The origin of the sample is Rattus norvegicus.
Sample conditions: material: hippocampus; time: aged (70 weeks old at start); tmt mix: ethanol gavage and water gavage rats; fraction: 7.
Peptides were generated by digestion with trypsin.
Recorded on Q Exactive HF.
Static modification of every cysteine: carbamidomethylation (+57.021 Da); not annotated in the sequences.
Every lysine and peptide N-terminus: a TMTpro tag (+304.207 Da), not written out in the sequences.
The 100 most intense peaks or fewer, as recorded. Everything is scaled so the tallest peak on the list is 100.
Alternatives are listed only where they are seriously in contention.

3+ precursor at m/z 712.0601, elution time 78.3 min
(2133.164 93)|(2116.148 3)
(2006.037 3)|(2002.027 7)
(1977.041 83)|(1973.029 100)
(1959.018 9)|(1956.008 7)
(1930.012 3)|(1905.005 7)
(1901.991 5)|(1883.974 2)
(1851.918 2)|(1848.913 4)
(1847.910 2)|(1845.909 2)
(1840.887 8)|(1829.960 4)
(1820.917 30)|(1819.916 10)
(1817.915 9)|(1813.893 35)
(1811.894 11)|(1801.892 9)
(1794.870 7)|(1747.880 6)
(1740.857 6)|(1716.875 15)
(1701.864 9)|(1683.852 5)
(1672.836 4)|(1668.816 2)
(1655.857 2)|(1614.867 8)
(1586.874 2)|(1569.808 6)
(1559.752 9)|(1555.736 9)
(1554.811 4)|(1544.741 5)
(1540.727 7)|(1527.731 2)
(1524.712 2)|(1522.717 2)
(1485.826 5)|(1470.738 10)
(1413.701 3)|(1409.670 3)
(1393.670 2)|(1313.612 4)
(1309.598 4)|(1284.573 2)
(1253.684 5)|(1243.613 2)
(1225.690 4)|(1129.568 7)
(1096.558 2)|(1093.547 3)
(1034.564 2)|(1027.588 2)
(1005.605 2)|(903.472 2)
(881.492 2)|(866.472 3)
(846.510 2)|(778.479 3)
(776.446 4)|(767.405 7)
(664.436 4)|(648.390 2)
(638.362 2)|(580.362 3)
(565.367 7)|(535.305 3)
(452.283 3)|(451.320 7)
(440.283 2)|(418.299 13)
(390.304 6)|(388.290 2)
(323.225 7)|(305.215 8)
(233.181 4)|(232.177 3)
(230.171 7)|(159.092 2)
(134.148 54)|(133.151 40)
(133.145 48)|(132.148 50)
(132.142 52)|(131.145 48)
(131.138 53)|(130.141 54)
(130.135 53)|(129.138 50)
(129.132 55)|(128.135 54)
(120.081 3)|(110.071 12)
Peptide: IFVGGLNPEATEEK with a sodium ion in place of a proton (+21.982 Da) (unlocalised) [0.40] or another sequence or form [0.60]
Explained peaks:
* 451.320 = y1
* 580.362 = y2
* 881.492 = y5
* 1129.568 = y7
* 1243.613 = y8
* 1470.738 = y11
* 1569.808 = y12
* 1716.875 = y13
* 418.299 = b1
* 565.367 = b2
* 664.436 = b3
* 778.479 = b5
* 1005.605 = b7
* 1253.684 = b9
* 1554.811 = b12
* 1683.852 = b13
* 390.304 = a1
* 1225.690 = a9
* 1655.857 = a13
* 120.081 = imm(F)
* 305.215 = tag ion
* 128.135 = tag reporter
* 129.132 = tag reporter
* 129.138 = tag reporter
* 130.135 = tag reporter
* 130.141 = tag reporter
* 131.138 = tag reporter
* 131.145 = tag reporter
* 132.142 = tag reporter
* 132.148 = tag reporter
* 133.145 = tag reporter
* 133.151 = tag reporter
* 134.148 = tag reporter